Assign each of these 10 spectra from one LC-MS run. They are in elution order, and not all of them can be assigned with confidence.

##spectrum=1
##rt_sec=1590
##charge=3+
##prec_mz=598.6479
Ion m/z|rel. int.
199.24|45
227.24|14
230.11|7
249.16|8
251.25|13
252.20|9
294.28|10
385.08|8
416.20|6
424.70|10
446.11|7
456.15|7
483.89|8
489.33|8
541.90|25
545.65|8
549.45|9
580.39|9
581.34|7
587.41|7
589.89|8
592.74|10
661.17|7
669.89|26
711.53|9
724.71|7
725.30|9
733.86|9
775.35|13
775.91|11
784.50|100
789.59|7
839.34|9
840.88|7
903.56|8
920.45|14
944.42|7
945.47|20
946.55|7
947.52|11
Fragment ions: a2 199.24 | b2 227.24 | y4^2 230.11 | y5^2 294.28 | b4 456.15 | b12^3 or y12-H2O^3 483.89 | y9^2 545.65 | y5 587.41 | prec-H2O^3 592.74 | y11^2 669.89 | y12^2 733.86 | y13-H2O^2 775.35 | y13^2 784.50 | y7 839.34 | y14^2 840.88
Peptide call: LITQTFNHHN(deam)QLAQK, probability 0.85 / LITQTFN(deam)HHNQLAQK, probability 0.10
These differ only in where the modification sits.
Modified residues: deamidation on N10

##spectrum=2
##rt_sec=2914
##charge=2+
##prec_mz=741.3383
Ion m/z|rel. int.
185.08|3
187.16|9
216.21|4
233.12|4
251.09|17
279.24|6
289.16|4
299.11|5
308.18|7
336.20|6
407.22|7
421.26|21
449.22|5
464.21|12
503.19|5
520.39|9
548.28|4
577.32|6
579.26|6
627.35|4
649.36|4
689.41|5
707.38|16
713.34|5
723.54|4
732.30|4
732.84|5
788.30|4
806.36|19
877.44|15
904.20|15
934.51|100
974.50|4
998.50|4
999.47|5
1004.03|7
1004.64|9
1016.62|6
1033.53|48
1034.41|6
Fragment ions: a4 421.26 | b4 449.22 | y3 464.21 | a5 520.39 | b5 548.28 | a6 577.32 | y4 579.26 | y5 707.38 | y6-H2O 788.30 | y6 806.36 | y7 877.44 | y8 934.51 | y9 1033.53 | y9 M+1 1034.41
Peptide call: LGN(deam)YVGAVQDC(cam)ER, probability 0.95
Modified residues: deamidation on N3 and carbamidomethylation on C11

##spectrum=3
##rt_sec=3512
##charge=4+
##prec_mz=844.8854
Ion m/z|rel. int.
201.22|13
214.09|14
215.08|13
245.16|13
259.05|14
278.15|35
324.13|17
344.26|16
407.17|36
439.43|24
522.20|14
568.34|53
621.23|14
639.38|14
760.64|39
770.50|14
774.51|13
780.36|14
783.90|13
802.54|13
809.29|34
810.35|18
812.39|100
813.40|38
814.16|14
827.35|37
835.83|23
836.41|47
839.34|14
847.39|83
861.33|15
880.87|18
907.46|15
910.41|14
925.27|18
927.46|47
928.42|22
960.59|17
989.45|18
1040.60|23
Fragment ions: a2 214.09 | b5-NH3 568.34 | b6-NH3 639.38 | b16-H2O^2 802.54 | y6 812.39 | y6 M+1 813.40 | b17^2 861.33 | y7-NH3 910.41 | b19^2 925.27 | y7 927.46 | y7 M+1 928.42 | b20^2 989.45 | y8 1040.60
Peptide call: QLNQTASAPNHTADN(deam)GVGAEEETLDPNQYYK, probability 0.60 / QLNQTASAPN(deam)HTADNGVGAEEETLDPNQYYK, probability 0.10 / QLNQTASAPNHTADNGVGAEEETLDPN(deam)QYYK, probability 0.05
These differ only in where the modification sits.

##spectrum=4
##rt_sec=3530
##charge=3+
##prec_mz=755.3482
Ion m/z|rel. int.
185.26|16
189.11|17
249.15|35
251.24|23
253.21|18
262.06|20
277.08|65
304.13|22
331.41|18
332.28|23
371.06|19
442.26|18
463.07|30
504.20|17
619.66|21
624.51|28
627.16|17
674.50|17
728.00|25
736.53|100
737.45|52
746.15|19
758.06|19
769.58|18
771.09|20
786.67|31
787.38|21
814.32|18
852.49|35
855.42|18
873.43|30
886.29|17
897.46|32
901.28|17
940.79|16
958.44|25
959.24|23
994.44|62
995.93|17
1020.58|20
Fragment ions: a2 249.15 | y2 262.06 | b2 277.08 | b4 463.07 | y12^2 736.53 | y6 769.58 | y13^2 786.67 | y7 897.46 | y15^2 901.28 | y16^2 958.44 | y17^2 994.44
Peptide call: FEADVETPFQSDQHLEQSR selected as M+1, probability 0.90
Modified residues: none

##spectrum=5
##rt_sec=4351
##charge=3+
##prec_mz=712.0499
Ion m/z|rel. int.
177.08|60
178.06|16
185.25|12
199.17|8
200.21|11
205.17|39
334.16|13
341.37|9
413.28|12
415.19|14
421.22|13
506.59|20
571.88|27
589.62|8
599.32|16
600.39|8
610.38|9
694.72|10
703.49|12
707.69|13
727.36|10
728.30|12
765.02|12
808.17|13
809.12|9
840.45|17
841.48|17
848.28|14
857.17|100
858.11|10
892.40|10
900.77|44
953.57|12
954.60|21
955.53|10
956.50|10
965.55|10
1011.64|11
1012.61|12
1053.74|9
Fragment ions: none
Peptide call: no reliable match

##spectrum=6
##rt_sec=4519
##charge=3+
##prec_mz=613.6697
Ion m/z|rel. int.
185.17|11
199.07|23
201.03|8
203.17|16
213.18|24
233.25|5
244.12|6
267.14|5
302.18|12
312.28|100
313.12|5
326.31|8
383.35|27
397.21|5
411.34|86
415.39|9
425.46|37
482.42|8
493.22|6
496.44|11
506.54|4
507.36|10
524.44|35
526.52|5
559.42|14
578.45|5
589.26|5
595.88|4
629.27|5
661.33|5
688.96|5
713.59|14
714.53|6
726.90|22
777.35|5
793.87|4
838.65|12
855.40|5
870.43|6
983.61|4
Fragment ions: a2 233.25 | y9^2 482.42 | y15^3 559.42 | y7 713.59 | y7 M+1 714.53
Peptide call: YPDIRDDHIGALLALR selected as M+1, probability 0.30

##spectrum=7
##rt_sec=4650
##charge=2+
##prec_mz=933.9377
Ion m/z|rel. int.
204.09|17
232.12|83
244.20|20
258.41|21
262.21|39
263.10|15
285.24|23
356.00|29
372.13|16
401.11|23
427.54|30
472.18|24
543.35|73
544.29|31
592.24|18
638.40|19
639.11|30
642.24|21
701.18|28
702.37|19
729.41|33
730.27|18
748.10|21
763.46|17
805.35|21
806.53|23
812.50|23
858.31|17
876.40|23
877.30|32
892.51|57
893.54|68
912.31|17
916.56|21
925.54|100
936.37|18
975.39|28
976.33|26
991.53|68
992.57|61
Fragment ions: y2 232.12 | y5 543.35 | y5 M+1 544.29 | b5 592.24 | y11^2 638.40 | y6 642.24 | b6 729.41 | b6 M+1 730.27 | y7 805.35 | b7-H2O 858.31 | b7 876.40 | y8 892.51 | b8 975.39 | y9 991.53
Peptide call: EEDAFHFVSYVPVN(deam)GR, probability 0.98
Modified residues: deamidation on N14

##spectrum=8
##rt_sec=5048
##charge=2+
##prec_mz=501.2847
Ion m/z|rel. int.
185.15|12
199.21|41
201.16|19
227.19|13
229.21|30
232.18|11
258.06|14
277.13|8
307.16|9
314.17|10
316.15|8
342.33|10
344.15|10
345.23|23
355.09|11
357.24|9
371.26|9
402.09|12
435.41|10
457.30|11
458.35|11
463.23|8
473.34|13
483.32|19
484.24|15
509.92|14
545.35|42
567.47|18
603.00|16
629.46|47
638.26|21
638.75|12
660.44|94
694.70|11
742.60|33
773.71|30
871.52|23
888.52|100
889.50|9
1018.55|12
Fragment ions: a2 201.16 | b2 229.21 | y2 232.18 | a3 314.17 | b3 342.33 | y3 345.23 | b4 457.30 | y4 458.35 | y5 545.35 | y6 660.44 | y8-NH3 871.52 | y8 888.52 | y8 M+1 889.50
Peptide call: LN(deam)LDSIIGR, probability 0.99
Modified residues: deamidation on N2

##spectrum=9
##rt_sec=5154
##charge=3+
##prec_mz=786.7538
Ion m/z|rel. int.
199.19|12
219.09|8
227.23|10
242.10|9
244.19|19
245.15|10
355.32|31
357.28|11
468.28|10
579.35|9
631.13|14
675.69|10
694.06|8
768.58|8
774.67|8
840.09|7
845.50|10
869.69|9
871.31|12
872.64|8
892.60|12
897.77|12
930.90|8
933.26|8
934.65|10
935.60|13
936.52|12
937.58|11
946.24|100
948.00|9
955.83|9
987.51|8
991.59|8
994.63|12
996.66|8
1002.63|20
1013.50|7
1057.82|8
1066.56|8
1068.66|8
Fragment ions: a2 199.19 | b2 227.23 | y2 244.19 | b3 355.32 | b4 468.28 | y5-H2O 579.35 | y17^3 631.13 | b12-H2O^2 675.69 | b14-H2O^2 768.58 | y14^2 774.67 | y15^2 840.09 | b16-H2O^2 872.64 | y8 892.60 | y16^2 897.77 | y17^2 946.24 | y9 991.59 | y18^2 1002.63 | y19-H2O^2 or b19^2 1057.82 | y19^2 1066.56
Peptide call: LLQLPN(deam)MTVENIVSAHQPQPK, probability 0.55 / LLQLPNMTVEN(deam)IVSAHQPQPK, probability 0.30
These differ only in where the modification sits.

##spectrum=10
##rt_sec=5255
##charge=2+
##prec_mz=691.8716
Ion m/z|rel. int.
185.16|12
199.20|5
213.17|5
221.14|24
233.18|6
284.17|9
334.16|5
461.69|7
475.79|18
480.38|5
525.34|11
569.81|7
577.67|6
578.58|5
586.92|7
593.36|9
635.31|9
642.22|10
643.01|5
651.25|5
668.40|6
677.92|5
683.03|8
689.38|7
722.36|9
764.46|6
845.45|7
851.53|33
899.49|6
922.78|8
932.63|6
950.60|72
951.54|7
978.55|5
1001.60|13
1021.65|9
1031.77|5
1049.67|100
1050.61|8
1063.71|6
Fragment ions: b2 185.16 | y2 221.14 | y3 334.16 | b9^2 475.79 | b5 480.38 | b10^2 525.34 | b6 593.36 | prec-H2O^2 683.03 | b7 722.36 | b8 851.53 | b9-H2O 932.63 | b9 950.60 | b9 M+1 951.54 | a10 1021.65 | b10-H2O 1031.77 | b10 1049.67 | b10 M+1 1050.61
Peptide call: ALTGHLEEVVLAM, probability 0.99
Modified residues: none
Termini: one end was not made by the enzyme

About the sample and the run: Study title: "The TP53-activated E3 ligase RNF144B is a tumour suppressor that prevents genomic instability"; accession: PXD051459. Species of origin: Mus musculus. The study asks which proteins the TP53 target E3 ubiquitin ligase RNF144B controls during suppression of transformation. Oncogene-expressing (E1A and HRas G12V) mouse embryonic fibroblasts carrying a control shRNA against Renilla luciferase or an shRNA against Rnf144b were compared by label-free steady-state proteomics in three biological replicates each. Experimental condition: material: oncogene-expressing (E1A, HRas G12V) mouse embryonic fibroblasts; genotype: Rnf144b knockdown (shRNA); medium: DMEM with 10% FBS. Proteolysis was carried out with trypsin. Tandem mass spectra were obtained on Orbitrap Eclipse by means of HCD fragmentation. Fragment m/z values are accurate only to about 0.5.